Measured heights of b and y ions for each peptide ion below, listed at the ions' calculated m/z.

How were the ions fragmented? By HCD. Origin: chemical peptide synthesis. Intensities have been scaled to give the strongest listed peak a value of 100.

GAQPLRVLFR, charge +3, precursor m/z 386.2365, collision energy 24
129.07,8% b2
175.12,1% y1
257.12,3% b3
322.19,3% y2
345.72,2% y5^2+
361.72,1% b7^2+
402.27,1% y6^2+
435.27,1% y3
450.79,100% y7^2+
514.82,49% y8^2+
534.34,1% y4
550.34,1% y9^2+

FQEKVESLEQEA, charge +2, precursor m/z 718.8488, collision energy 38
219.10,13% y2
276.13,100% b2
347.16,9% y3
381.20,1% b6^2+
405.18,48% b3
424.71,6% b7^2+
481.25,2% b8^2+
533.27,17% b4
545.77,3% b9^2+
632.34,36% b5
761.38,24% b6
848.41,23% b7
961.50,16% b8
1090.54,9% b9
1218.60,1% b10

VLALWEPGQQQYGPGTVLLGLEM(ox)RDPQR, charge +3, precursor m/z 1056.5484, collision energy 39
175.12,12% y1
213.16,32% b2
258.13,1% y4^2+
284.20,34% b3
303.18,1% y2
397.28,3% b4
400.23,100% y3
515.26,2% y4
583.36,2% b5
671.36,1% y5
672.36,1% y11^2+
712.40,4% b6
818.39,1% y6
849.45,1% y15^2+
877.96,3% y16^2+
959.50,2% y17^2+
1023.53,1% y18^2+
1087.55,1% y19^2+
1180.09,1% y21^2+
1228.62,5% y22^2+
1230.63,1% y10
1293.14,1% y23^2+

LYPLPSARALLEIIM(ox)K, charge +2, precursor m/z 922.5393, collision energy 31
147.11,14% y1
277.15,39% b2
294.15,48% y2
374.21,35% b3
407.23,12% y3
662.88,12% b12^2+
679.40,13% y12^2+
784.47,100% y14^2+
866.00,31% y15^2+
1324.76,35% b12
1357.79,16% y12
1437.85,13% b13

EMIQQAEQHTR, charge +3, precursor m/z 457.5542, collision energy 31
175.12,32% y1
207.12,14% y3^2+
261.09,35% b2
271.15,15% y4^2+
276.17,48% y2
335.67,17% y5^2+
371.19,90% y6^2+
413.23,77% y3
435.21,28% y7^2+
499.24,23% y8^2+
541.28,81% y4
555.79,41% y9^2+
621.31,7% y10^2+
670.33,61% y5
741.36,100% y6
869.42,66% y7

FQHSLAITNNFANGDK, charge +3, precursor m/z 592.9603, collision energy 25
147.11,4% y1
262.14,4% y2
276.13,11% b2
307.16,1% b5^2+
319.16,13% y3
326.16,3% y6^2+
342.68,8% b6^2+
383.18,4% y7^2+
399.22,10% b7^2+
413.19,8% b3
433.20,21% y4
440.20,8% y8^2+
449.74,15% b8^2+
490.73,27% y9^2+
500.23,5% b4
504.24,87% y5
506.76,8% b9^2+
547.27,5% y10^2+
563.79,20% b10^2+
613.31,12% b5
637.32,10% b11^2+
639.33,2% y12^2+
651.31,59% y6
684.35,100% b6
751.37,3% y14^2+
765.35,50% y7
797.43,58% b7
815.88,2% b15^2+
879.40,56% y8
898.48,12% b8
980.44,44% y9
1012.52,4% b9
1093.53,3% y10
1126.56,6% b10

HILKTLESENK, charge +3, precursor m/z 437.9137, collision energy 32
131.08,1% y2^2+
147.11,30% y1
239.12,2% y4^2+
246.67,1% b4^2+
251.15,100% b2
261.16,55% y2
297.19,23% b5^2+
353.73,7% b6^2+
360.18,3% y6^2+
364.23,34% b3
390.20,7% y3
418.26,5% b7^2+
461.77,5% b8^2+
474.75,11% y8^2+
477.23,57% y4
492.33,15% b4
526.29,6% b9^2+
531.30,6% y9^2+
583.31,4% b10^2+
587.84,5% y10^2+
593.38,7% b5
606.27,65% y5
706.46,2% b6
719.36,30% y6
820.40,26% y7
835.50,2% b7
922.54,2% b8
948.50,7% y8
1051.58,1% b9
1061.58,2% y9

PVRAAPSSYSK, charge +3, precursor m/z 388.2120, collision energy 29
147.11,24% y1
177.12,5% b3^2+
212.64,8% b4^2+
248.16,58% b5^2+
296.68,27% b6^2+
334.67,37% y6^2+
340.20,9% b7^2+
353.23,5% b3
383.71,9% b8^2+
397.21,15% y3
424.27,10% b4
483.75,19% y9^2+
484.24,34% y4
495.30,100% b5
533.29,68% y10^2+
571.27,50% y5
668.33,37% y6
679.39,6% b7
766.42,22% b8

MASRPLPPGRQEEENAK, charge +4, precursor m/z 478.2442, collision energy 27
147.11,4% y1
203.08,2% b2
218.15,1% y2
272.14,1% b5^2+
328.68,5% b6^2+
377.21,2% b7^2+
418.87,5% y11^3+
461.24,1% y4
530.75,2% y9^2+
543.27,1% b5
569.96,36% y15^3+
579.28,31% y10^2+
588.62,1% b16^3+
593.64,100% y16^3+
627.81,17% y11^2+
656.35,12% b6
732.88,1% y13^2+